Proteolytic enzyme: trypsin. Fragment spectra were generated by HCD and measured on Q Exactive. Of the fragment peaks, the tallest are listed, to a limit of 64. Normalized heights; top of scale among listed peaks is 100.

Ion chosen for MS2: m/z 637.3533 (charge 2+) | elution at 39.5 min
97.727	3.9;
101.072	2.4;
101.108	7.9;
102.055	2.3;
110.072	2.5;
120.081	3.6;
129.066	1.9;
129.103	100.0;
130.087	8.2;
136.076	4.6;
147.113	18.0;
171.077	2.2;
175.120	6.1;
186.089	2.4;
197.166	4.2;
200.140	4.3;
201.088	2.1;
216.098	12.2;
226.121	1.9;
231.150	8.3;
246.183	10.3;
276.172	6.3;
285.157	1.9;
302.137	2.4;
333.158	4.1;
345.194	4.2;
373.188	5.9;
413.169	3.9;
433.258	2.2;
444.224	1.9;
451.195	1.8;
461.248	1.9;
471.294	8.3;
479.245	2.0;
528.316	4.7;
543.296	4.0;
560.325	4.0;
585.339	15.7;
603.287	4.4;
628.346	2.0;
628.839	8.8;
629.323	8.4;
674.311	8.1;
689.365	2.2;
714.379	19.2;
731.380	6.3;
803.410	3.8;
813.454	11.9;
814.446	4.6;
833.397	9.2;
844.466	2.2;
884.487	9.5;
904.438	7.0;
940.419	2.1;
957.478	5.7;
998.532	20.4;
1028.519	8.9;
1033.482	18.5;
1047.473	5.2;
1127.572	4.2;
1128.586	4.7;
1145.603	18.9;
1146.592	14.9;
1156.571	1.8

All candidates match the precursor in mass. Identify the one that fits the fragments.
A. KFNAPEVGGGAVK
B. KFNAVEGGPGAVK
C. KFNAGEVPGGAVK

KFNAVEGGPGAVK, choice B.

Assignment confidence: firm
Assigned peaks:
y1: 147.113
y2: 246.183
y5: 471.294
y6: 528.316
y7: 585.339
y8: 714.379
y9: 813.454
y10: 884.487
y11: 998.532
y12: 1145.603
b2: 276.172
b4: 461.248
b5: 560.325
b6: 689.365
b8: 803.410
b10: 957.478
b10^2: 479.245
b11: 1028.519
y1-H2O: 129.103
y1-NH3: 130.087
y12-NH3: 1128.586
b3-NH3: 373.188
b4-NH3: 444.224
b5-NH3: 543.296
a1: 101.108
a4: 433.258
parent-H2O^2: 628.346
parent-NH3^2: 628.839
internal GA-CO: 101.072
internal GA: 129.066
internal NA: 186.089
internal PGA: 226.121
internal NAV: 285.157
internal FNA: 333.158
imm E: 102.055
imm F: 120.081